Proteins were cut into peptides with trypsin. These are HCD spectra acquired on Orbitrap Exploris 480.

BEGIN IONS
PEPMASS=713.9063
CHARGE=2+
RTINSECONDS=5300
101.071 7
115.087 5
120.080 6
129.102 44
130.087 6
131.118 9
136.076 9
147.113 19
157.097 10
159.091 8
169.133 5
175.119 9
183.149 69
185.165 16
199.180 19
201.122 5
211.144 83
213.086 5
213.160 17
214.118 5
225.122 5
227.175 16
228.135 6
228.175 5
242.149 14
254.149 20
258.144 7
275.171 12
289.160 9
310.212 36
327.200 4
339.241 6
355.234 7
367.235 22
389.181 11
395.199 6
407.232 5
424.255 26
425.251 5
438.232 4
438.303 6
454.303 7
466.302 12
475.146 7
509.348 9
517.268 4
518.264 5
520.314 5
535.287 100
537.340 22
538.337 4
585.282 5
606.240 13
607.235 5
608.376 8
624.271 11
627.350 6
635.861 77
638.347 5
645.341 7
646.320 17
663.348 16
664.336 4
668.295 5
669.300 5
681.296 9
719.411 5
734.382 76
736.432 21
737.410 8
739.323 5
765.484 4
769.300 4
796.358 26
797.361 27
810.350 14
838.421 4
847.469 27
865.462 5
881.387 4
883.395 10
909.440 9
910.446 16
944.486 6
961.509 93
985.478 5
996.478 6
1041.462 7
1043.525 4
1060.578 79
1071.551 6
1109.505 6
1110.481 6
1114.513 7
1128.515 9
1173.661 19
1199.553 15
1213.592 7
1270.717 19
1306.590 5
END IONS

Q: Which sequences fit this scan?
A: GVPLVNIAQPYQK
Chance of being right: 99%
Lower-ranked matches: none

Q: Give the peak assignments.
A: Imm-Q at 101.071 | a2 at 129.102 | y1-NH3 at 130.087 | Imm-Y at 136.076 | y1 at 147.113 | b2 at 157.097 | int. PL-CO at 183.149 | int. LV-CO at 185.165 | int. PL at 211.144 | int. LV at 213.160 | int. VN at 214.118 | int. NI at 228.135 | b3 at 254.149 | y2-NH3 at 258.144 | y2 at 275.171 | int. VPL at 310.212 | int. LVN at 327.200 | a4 at 339.241 | b4 at 367.235 | int. QPY at 389.181 | int. PLVN at 424.255 | y3 at 438.232 | b5 at 466.302 | y4-NH3 at 518.264 | y4 at 535.287 | int. PLVNI at 537.340 | int. PLVNIA at 608.376 | y11-NH3++ at 627.350 | y11++ at 635.861 | y5-NH3 at 646.320 | y5 at 663.348 | y6 at 734.382 | y7 at 847.469 | y8-NH3 at 944.486 | y8 at 961.509 | y9 at 1060.578 | y10 at 1173.661 | y11 at 1270.717

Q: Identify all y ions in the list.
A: y1, y2, y3, y4, y5, y6, y7, y8, y9, y10 and y11.

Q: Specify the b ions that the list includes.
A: b2, b3, b4 and b5.

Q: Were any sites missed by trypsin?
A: No site was missed.

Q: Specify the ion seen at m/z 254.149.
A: Peak at m/z 254.149, assigned b3: the first 3 residues (GVP), charge 1+.